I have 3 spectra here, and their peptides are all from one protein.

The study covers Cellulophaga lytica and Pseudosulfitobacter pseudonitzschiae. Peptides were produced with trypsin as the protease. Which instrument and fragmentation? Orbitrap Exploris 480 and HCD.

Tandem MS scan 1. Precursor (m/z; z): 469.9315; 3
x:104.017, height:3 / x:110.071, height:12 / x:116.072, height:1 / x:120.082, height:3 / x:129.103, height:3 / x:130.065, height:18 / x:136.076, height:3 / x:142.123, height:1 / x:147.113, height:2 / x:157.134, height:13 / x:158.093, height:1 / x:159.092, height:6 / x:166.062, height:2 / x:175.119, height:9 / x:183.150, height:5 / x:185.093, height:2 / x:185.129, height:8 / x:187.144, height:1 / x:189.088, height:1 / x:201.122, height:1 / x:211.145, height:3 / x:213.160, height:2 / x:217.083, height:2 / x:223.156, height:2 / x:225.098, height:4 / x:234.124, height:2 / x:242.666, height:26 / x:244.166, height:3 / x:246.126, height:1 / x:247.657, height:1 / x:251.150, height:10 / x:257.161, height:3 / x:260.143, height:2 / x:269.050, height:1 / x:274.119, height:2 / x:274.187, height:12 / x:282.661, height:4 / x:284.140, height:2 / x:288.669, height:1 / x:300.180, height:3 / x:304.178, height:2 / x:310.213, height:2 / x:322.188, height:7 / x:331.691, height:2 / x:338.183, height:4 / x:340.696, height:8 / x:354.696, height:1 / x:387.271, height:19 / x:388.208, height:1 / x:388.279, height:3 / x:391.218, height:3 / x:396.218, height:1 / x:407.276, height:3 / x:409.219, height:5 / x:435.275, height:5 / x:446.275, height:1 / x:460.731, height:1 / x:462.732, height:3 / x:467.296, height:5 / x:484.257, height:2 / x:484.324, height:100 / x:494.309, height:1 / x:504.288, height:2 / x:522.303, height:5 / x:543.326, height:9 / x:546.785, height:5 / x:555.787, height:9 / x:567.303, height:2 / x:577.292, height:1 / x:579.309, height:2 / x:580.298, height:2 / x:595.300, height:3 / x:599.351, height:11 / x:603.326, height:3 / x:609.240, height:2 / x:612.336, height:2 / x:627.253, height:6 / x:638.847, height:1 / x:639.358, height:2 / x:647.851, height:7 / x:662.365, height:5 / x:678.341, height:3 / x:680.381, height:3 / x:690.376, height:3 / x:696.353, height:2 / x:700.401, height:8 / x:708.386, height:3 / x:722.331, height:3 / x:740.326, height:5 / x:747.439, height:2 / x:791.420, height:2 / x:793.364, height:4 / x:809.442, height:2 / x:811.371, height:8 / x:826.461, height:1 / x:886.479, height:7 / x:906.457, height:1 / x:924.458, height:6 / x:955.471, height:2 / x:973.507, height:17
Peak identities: y(1) at 175.119, y(2) at 274.187, y(3) at 387.271, y(4) at 484.324, y(4)++ at 242.666, y(5) at 599.351, y(5)++ at 300.180, y(6) at 700.401, y(7) at 886.479, y(8) at 973.507, y(9)++ at 555.787, y(10)++ at 612.336, y(11)++ at 647.851, b(2) at 185.129, b(4) at 435.275, b(5) at 522.303, b(6) at 708.386, b(6)++ at 354.696, b(8) at 924.458, b(8)++ at 462.732, y(1)-NH3 at 158.093, y(2)-NH3 at 257.161, y(4)-NH3 at 467.296, y(9)-H2O++ at 546.785, y(10)-H2O++ at 603.326, y(11)-H2O++ at 638.847, b(5)-H2O at 504.288, b(6)-H2O at 690.376, b(7)-H2O at 791.420, b(7)-H2O++ at 396.218, b(8)-H2O at 906.457, a(2) at 157.134, a(4) at 407.276, a(5) at 494.309, int PI-CO at 183.150, int TD-CO at 189.088, int PI at 211.145, int IV at 213.160, int TD at 217.083, int LH-CO at 223.156, int HS at 225.098, int SW-CO at 246.126, int LH at 251.150, int SW at 274.119, int PIV at 310.213, int ALH at 322.188, int LHS at 338.183, int ALHS at 409.219, Imm-H at 110.071, Imm-W at 159.092
Peptide: LALHSWTDPIVR (confidence 0.99)

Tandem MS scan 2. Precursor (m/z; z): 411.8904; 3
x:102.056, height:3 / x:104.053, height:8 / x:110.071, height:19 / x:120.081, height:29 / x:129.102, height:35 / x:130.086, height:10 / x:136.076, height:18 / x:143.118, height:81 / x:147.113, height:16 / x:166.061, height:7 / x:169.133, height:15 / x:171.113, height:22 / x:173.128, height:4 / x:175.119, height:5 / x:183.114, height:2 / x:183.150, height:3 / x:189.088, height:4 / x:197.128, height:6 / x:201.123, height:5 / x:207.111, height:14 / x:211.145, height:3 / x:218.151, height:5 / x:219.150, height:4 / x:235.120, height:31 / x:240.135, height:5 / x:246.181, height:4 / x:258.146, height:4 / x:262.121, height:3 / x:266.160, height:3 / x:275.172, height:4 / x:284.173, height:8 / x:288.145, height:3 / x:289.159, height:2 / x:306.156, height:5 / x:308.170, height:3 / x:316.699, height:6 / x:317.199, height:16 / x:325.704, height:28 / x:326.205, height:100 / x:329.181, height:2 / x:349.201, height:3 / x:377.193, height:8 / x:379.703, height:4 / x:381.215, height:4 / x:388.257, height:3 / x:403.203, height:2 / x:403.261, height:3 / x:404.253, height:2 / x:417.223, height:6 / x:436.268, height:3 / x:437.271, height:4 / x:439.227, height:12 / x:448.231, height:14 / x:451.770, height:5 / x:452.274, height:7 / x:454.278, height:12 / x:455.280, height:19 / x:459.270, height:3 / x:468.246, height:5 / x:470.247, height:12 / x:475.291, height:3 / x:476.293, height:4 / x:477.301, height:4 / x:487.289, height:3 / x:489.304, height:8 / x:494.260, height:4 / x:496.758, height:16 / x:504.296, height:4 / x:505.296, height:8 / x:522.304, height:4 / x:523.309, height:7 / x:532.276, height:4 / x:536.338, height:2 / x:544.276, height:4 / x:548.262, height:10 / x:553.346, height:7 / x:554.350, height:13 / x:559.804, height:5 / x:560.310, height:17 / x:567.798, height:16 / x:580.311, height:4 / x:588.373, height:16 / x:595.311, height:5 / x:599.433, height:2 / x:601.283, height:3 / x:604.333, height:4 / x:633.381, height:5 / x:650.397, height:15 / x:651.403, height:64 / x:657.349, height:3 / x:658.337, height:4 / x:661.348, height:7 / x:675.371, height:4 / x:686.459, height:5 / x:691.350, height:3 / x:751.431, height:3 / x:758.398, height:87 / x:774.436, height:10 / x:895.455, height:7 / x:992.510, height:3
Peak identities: y(1) at 175.119, y(2) at 289.159, y(4) at 417.223, y(5) at 548.262, y(6) at 661.348, y(7) at 758.398, y(7)++ at 379.703, y(8) at 895.455, y(8)++ at 448.231, y(9) at 992.510, y(9)++ at 496.758, y(10)++ at 532.276, y(11)++ at 567.798, b(2) at 171.113, a(2) at 143.118, int AAP at 240.135, int APH at 306.156, int AAPH at 377.193, int PLMGA at 470.247, Imm-M at 104.053, Imm-H at 110.071
Peptide: VAAPHPLMGANR (confidence 0.99)

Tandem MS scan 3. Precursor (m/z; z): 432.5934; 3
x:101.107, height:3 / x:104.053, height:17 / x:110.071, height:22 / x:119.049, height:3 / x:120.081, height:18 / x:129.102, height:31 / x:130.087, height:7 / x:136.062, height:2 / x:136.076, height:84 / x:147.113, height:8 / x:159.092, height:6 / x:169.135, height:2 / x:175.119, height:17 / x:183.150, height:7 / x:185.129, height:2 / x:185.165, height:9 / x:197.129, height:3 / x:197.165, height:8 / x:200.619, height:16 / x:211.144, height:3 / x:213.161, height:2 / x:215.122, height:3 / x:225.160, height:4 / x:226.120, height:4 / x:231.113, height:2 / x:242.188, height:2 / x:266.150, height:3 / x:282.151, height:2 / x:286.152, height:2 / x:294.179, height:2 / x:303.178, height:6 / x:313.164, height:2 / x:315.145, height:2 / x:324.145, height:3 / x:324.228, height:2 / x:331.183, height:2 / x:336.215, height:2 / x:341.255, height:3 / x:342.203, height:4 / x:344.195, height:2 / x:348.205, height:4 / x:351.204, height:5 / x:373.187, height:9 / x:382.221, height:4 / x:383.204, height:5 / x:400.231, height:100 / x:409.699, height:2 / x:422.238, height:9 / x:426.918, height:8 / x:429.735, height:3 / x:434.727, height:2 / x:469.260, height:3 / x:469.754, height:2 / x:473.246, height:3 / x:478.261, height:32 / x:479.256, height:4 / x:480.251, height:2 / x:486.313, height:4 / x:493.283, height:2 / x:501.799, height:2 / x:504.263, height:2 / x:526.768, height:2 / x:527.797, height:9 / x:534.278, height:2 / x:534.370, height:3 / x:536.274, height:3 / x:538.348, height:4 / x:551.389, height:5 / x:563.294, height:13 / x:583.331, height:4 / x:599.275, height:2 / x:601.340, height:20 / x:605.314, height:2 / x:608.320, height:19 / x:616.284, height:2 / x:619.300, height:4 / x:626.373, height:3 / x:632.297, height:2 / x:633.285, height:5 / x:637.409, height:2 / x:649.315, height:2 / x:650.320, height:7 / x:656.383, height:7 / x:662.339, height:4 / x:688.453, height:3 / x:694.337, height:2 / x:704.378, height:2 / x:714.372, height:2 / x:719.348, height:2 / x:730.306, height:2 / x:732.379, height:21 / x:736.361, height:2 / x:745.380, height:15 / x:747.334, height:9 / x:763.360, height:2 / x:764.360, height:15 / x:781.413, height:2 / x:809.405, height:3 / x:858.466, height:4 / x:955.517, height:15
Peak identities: y(1) at 147.113, y(2) at 294.179, y(3) at 351.204, y(4) at 422.238, y(5) at 608.320, y(6) at 745.380, y(7) at 858.466, y(7)++ at 429.735, y(8) at 955.517, y(8)++ at 478.261, y(9)++ at 527.797, b(2) at 242.188, b(3) at 341.255, b(5) at 551.389, b(6) at 688.453, b(9)++ at 501.799, y(1)-H2O at 129.102, y(1)-NH3 at 130.087, b(2)-NH3 at 225.160, b(3)-NH3 at 324.228, b(4)-NH3++ at 211.144, b(5)-NH3 at 534.370, b(6)-NH3++ at 336.215, b(9)-NH3++ at 493.283, a(1) at 101.107, parent-NH3+++ at 426.918, int WAG at 315.145, int PIH at 348.205, int PIHWAG at 662.339, Imm-H at 110.071, Imm-F at 120.081, Imm-W at 159.092
Peptide: KIVPIHWAGFK (confidence 0.99)

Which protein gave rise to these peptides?
Beta-lactamase domain protein (Celly_2003, F0RDR4, Cellulophaga lytica).

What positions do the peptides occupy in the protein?
VAAPHPLMGANR (129-140), KIVPIHWAGFK (309-319), LALHSWTDPIVR (320-331).

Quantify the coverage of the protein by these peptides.
35 of 368 residues (10%).